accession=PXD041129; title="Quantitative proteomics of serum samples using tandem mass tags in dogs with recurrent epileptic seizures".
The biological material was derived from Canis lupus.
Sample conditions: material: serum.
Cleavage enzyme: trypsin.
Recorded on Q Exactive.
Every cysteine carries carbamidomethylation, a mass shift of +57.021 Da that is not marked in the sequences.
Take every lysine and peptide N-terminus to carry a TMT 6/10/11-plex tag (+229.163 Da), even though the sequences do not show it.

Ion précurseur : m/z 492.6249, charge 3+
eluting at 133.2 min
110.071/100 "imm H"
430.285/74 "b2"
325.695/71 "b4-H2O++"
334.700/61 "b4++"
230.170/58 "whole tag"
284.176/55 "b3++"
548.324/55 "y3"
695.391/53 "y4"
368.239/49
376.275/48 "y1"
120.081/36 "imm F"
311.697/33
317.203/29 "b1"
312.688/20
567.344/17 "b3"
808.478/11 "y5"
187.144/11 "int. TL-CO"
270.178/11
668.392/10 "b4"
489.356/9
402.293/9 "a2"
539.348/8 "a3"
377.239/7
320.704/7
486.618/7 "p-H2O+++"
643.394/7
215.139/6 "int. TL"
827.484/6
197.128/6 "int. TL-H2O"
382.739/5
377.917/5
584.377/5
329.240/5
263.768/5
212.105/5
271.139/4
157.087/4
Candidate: SLHTLFGDK (99%)
Modified residues: only the fixed ones | Calculated monoisotopic mass: 1474.8550 Da | Error: -1.4 ppm | Explained intensity: 79% | Cleavages seen: 7 of 8 | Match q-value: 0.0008 | Precursor neutral mass: 1474.853 Da | Order taken from the database: G7-D8